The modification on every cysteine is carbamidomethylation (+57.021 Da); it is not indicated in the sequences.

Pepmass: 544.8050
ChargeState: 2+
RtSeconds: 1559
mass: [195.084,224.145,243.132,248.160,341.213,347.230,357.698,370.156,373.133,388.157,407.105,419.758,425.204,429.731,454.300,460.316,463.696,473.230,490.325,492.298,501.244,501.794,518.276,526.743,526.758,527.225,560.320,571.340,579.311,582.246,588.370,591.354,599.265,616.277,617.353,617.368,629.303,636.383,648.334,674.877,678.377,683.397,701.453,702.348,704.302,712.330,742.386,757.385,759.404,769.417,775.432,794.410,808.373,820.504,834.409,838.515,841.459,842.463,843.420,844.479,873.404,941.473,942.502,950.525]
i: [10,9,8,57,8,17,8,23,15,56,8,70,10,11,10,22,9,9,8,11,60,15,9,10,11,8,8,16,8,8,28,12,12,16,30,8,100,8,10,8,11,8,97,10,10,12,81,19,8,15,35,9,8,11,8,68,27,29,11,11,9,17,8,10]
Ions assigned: 629.30 = b5, 701.45 = y6, 742.39 = b6, 419.76 = y7++, 838.52 = y7, 501.24 = b4, 248.16 = y2, 388.16 = b3, 842.46 = b7 iso1, 588.37 = y5, 841.46 = b7, 460.32 = y4, 347.23 = y3, 571.34 = y5-NH3, 820.50 = y7-H2O, 454.30 = LQIV internal, 942.50 = b8
Plausible peptides:
- SYHLQIVTK | 99%
Modified residues: none | Molecular formula: C50H81N13O14 | Theoretical neutral mass: 1087.6026 Da | Intensity explained: 58% | Bond coverage: 7 of 8 | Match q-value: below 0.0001 | Order not shown by the fragments: S1-Y2

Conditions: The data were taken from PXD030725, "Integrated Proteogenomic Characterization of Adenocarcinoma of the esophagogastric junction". The origin of the sample is Homo sapiens. Experimental condition: material: esophagogastric junction tissue. enzyme=trypsin. Run on autoflex.